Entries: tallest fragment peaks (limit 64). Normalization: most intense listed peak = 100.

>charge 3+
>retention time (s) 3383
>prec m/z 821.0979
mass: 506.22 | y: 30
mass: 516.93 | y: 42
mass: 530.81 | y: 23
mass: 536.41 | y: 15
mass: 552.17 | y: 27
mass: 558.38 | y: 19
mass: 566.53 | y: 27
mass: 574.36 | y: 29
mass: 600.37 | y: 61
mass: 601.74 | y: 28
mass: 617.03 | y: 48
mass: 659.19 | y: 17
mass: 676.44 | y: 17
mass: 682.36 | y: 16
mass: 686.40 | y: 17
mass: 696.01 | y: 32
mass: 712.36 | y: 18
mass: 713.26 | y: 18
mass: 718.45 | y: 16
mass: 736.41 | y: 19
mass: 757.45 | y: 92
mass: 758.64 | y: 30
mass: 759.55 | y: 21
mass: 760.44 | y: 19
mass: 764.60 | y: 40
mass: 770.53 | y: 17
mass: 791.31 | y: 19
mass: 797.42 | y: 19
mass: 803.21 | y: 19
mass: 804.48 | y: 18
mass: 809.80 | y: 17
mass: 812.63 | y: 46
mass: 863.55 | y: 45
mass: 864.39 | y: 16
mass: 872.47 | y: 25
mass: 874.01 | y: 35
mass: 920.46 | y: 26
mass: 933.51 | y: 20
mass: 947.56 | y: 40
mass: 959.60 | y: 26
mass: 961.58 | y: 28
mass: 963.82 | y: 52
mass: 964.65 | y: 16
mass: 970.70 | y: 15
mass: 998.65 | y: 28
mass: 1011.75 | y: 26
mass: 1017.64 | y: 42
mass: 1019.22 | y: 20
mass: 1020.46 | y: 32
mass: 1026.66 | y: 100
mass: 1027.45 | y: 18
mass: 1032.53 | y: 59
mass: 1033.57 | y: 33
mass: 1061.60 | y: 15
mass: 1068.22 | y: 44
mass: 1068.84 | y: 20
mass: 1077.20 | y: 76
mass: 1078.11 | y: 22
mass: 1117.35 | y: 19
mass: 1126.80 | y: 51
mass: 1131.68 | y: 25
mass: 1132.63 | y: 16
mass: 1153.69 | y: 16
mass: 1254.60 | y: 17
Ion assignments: y15++ (770.53); y17++ (863.55); y18++ (920.46); y19++ (963.82); y20++ (1020.46); y22+++ (764.60); b5 (536.41); b7 (736.41); b7-H2O (718.45); y9 or y20-NH3++ (1011.75)
Best match: LGHDLSLGEALEGSAGHTVELTVR 90%
Modifications: none
Chemical formula: C105H173N31O37
Calculated mass: 2460.2609 Da
Precursor mass error: +4.5 ppm
Measured neutral mass: 2460.272 Da
Order not fixed by the main ion series: L1-G2, H3-D4, G8-E9, A10-R24

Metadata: Sampled organism(s): Cutibacterium granulosum DSM 20700. The digestion used trypsin. Instrument: Orbitrap Fusion Lumos; fragmentation: CID. MS2 resolution: low (0.5 m/z tolerance).